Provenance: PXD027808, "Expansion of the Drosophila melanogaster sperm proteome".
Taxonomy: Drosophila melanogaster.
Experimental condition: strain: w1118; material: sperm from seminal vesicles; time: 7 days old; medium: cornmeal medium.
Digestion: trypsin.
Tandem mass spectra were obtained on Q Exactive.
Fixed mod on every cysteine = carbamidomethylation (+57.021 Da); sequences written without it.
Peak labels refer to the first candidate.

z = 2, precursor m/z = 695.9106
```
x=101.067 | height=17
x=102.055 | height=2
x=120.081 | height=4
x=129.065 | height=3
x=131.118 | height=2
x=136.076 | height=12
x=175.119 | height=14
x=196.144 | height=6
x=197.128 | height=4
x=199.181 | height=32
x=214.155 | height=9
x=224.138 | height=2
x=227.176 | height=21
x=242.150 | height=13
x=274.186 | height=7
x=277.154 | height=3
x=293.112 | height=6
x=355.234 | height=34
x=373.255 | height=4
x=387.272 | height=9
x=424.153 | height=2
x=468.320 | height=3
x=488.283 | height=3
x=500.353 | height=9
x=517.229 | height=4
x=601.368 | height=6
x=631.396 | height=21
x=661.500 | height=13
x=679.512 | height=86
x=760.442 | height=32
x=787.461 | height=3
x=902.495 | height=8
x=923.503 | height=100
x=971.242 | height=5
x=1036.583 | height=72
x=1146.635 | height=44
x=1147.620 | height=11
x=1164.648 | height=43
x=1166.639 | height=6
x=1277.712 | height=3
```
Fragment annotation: 102.055 (immonium E) | 136.076 (immonium Y) | 175.119 (y1) | 199.181 (a2) | 214.155 (internal-LQ-CO) | 227.176 (b2) | 242.150 (internal-LQ) | 274.186 (y2) | 277.154 (internal-IY) | 293.112 (internal-YE) | 355.234 (b3) | 387.272 (y3) | 424.153 (internal-YEM) | 468.320 (b4) | 500.353 (y4) | 631.396 (y5) | 760.442 (y6) | 923.503 (y7) | 1036.583 (y8) | 1146.635 (y9-H2O) | 1147.620 (y9-NH3) | 1164.648 (y9) | 1277.712 (y10)
Candidates:
  ILQIYEMLLVR, secure, 99%
PTMs: none; Formula: C65H111N15O16S; Calculated mass: 1389.8054 Da; Explained intensity: 74%; Cleavages seen: 10 of 10; Protein's organism: Drosophila melanogaster; Order not fixed by the main ion series: none